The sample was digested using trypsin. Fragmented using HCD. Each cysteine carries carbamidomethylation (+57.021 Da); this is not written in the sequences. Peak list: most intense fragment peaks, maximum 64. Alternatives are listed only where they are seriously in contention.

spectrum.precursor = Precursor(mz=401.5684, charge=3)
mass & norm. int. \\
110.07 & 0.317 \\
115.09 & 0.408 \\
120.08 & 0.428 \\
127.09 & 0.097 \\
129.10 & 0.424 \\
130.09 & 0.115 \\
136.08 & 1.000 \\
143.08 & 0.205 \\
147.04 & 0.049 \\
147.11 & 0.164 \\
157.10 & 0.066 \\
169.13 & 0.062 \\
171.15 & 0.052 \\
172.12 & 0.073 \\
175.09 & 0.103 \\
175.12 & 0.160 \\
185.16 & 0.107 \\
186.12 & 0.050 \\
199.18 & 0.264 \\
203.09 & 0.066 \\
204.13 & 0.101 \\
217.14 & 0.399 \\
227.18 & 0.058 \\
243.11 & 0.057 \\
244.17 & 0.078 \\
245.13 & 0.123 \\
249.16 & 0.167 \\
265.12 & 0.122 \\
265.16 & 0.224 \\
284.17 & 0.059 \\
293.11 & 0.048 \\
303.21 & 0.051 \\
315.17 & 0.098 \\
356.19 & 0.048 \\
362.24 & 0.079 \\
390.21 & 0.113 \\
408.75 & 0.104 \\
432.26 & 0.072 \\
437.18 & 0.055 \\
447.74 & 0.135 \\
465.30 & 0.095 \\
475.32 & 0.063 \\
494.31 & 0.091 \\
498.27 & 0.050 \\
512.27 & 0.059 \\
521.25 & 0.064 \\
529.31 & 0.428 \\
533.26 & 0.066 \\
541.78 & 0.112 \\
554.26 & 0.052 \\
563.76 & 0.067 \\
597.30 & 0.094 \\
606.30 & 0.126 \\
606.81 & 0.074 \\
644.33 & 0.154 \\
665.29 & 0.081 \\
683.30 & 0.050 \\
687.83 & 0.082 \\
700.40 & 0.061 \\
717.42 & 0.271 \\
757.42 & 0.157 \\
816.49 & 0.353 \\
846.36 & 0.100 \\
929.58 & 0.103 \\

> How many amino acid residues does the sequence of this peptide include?
11 residues in total.

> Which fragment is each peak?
{"y1": 147.11, "y3": 362.24, "y4": 475.32, "y6": 717.42, "y7": 816.49, "y7(2+)": 408.75, "y8": 929.58, "y8(2+)": 465.30, "b2": 143.08, "y1-H2O": 129.10, "y1-NH3": 130.09, "y6-NH3": 700.40, "a2": 115.09, "int. NQL": 356.19}

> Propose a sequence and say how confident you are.
AAMIVNQLSKK 0.99

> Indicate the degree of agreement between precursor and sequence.
m/z calculated: 401.5690. Resulting error: -1.6 ppm.

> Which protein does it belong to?
Junction plakoglobin (JUP, P14923, Homo sapiens), residues 162 to 172 (other genes whose proteins hold it: 1).

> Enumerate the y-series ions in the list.
y1, y3, y4, y6, y7 and y8.